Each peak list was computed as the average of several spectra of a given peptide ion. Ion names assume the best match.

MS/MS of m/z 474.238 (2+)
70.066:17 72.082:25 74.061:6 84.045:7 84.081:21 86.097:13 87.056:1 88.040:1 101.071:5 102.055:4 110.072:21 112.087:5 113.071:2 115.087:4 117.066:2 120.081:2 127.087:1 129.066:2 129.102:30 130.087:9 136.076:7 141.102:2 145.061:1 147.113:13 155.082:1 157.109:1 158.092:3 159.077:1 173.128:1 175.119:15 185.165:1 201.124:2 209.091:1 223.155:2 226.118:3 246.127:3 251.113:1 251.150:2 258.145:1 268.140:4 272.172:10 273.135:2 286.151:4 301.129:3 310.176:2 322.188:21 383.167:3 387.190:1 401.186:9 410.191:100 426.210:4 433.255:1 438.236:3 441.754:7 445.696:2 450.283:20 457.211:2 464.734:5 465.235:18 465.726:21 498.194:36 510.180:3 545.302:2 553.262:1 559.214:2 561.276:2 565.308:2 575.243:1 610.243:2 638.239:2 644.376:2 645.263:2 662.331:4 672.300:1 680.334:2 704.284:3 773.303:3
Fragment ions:
147.113: y1 +K
450.283: y3 +FR
565.308: y4 +D
680.334: y5 +D
268.140: b2 +Q(pyro)R
383.167: b3 +D
498.194: b4 +D
645.263: b5 +F
401.186: b6(2+) +R
129.102: y1-H2O
130.087: y1-NH3
433.255: y3-NH3
662.331: y5-H2O
251.113: b2-NH3
84.045: a1
465.235: precursor-H2O(2+)
465.726: precursor-NH3(2+)
84.081: imm(K-NH3)
88.040: imm(D)
112.087: imm(R-NH3)
120.081: imm(F)
Shortlist:
  Q(pyro)RDDFRK [99%]
Molecular formula: C40H62N14O13
Intensity explained: 38%
Cleavages seen: 5 of 6
Protein: Uncharacterized protein YibN (yibN, P0AG27)
Protein positions: 61-67
Species: Escherichia coli

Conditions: organism=Escherichia coli. Method used for fragmentation: HCD.